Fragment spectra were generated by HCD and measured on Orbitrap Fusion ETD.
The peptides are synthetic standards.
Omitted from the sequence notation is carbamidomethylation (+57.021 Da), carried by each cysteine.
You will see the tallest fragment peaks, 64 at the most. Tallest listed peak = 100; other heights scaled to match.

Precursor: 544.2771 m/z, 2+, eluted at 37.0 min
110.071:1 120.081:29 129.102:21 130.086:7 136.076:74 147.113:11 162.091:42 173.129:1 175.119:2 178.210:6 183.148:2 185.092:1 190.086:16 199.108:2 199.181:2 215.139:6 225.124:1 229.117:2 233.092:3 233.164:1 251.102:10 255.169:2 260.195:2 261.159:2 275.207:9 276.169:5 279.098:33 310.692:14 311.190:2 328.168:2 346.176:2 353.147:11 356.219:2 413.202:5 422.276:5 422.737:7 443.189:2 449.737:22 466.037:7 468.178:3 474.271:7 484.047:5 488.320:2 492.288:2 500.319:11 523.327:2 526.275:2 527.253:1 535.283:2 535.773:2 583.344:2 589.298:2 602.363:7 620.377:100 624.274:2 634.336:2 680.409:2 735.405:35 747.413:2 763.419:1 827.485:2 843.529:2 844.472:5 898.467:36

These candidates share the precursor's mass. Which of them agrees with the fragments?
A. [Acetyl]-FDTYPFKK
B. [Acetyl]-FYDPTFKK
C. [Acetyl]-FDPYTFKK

B, peptide [Acetyl]-FYDPTFKK. Matching the b and y ions to the spectrum gives 6 for A, 12 for B and 7 for C.

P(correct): 0.85
Identified fragments: Imm-F = 120.081; y1-H2O = 129.102; y1-NH3 = 130.086; Imm-Y = 136.076; y1 = 147.113; a1 = 162.091; b1 = 190.086; internal-PT = 199.108; internal-YD-CO = 251.102; y2 = 275.207; internal-FK = 276.169; internal-YD = 279.098; y5 2+ = 310.692; internal-PTF-H2O = 328.168; internal-PTF = 346.176; b2 = 353.147; y3 = 422.276; y7 2+ = 449.737; b3 = 468.178; internal-PTFK = 474.271; y4 = 523.327; y5-H2O = 602.363; y5 = 620.377; y6 = 735.405; y7 = 898.467